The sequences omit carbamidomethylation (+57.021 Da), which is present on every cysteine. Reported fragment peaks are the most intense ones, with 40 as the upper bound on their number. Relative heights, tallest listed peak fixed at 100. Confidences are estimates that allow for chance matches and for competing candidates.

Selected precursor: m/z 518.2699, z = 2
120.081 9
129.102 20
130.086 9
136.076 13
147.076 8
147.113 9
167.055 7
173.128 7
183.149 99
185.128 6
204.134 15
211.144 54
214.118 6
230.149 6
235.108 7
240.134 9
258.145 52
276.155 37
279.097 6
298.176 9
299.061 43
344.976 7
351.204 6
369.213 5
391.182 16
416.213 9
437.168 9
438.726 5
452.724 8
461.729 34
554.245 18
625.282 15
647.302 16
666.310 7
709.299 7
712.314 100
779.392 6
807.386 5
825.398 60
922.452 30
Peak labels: 147.113 = y1, 276.155 = y2, 391.182 = y3, 554.245 = y4, 625.282 = y5, 712.314 = y6, 825.398 = y7, 922.452 = y8, 461.729 = y8++, 211.144 = b2, 129.102 = y1-H2O, 130.086 = y1-NH3, 258.145 = y2-H2O, 807.386 = y7-H2O, 452.724 = y8-H2O++, 183.149 = a2, 235.108 = internal AY, 279.097 = internal YD, 298.176 = internal PLS, 369.213 = internal PLSA, 437.168 = internal SAYD, 647.302 = internal PLSAYD, 136.076 = immonium Y
Assignment: LPLSAYDT(fo)K (very likely, 90%)
Chemical formula: C47H74N10O16; Calculated mass: 1034.5284 Da; Mass error: -3.1 ppm; Bonds covered: 8 of 8; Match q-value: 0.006; From protein: Dolichyl-diphosphooligosaccharide--protein glycosyltransferase subunit 1 (OST1, P41543); Protein positions: 163-171; Species: Saccharomyces cerevisiae; Observed mass: 1034.525 Da; Order taken from the database: none

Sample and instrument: The sample derives from Saccharomyces cerevisiae. Recorded for this sample: strain: BY4742 derivative; material: purified oligosaccharyltransferase complex; genotype: OST3 complex only (ost6 deletion, OST3 overexpression, OST4-1D4 tag); extract: tryptic peptides, EndoH deglycosylated. The protease here was trypsin. Precursors were fragmented using HCD; instrument: Q Exactive.